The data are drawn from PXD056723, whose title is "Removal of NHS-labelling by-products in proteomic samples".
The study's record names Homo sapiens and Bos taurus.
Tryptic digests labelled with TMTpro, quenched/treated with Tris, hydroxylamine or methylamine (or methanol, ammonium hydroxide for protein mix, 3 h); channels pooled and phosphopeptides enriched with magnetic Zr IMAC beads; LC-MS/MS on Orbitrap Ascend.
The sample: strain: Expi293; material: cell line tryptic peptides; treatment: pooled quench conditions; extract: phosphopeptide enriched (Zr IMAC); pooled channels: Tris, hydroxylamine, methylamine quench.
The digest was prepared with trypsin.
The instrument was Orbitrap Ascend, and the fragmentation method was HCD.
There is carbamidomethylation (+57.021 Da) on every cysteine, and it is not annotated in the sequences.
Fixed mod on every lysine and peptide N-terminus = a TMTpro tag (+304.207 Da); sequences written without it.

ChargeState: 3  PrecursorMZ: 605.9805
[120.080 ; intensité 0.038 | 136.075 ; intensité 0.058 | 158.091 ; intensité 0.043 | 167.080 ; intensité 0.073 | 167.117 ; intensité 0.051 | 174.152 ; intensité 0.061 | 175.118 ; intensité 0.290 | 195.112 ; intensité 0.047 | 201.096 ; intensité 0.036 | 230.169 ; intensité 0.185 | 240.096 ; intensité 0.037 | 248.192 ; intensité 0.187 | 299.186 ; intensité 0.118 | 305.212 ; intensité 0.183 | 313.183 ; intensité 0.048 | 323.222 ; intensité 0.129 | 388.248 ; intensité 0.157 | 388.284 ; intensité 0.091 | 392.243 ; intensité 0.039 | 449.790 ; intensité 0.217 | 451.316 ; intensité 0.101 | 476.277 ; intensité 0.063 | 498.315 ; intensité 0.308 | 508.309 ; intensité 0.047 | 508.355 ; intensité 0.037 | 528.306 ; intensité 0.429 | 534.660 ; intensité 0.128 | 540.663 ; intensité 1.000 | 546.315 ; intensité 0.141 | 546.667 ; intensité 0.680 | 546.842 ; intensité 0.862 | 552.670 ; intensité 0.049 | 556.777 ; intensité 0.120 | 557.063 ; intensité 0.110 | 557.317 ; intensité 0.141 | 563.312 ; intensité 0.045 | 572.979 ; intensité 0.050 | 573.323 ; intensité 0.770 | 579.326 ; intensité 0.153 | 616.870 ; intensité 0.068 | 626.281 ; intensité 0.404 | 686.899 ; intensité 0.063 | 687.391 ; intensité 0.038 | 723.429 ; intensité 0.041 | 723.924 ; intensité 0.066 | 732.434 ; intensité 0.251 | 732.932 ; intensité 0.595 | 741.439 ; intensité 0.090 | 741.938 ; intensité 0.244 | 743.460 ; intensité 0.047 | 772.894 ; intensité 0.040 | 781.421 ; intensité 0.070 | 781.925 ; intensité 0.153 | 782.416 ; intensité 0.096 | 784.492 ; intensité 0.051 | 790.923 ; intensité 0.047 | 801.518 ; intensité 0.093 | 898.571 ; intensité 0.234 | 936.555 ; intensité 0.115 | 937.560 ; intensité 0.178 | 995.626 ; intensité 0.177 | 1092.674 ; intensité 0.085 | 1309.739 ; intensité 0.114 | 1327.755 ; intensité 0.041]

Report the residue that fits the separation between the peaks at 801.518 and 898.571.
The residue matching the gap of 97.053 is proline (P), residue mass 97.053.

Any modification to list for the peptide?
Yes. To report: phosphorylation on T1 and phosphorylation on S3.

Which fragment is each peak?
546.842: y7²⁺, 573.323: prec-H3PO4³⁺, 626.281: b3-H3PO4, 498.315: y6²⁺, 175.118: y1, 898.571: y5, 449.790: y5²⁺, 305.212: intact tag, 995.626: y6, 801.518: y4, 1092.674: y7, 616.870: y9-H3PO4²⁺, 784.492: y4-NH3, 158.091: y1-NH3

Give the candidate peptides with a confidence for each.
1) T(+79.97)AS(+79.97)PPPPPKR (0.99)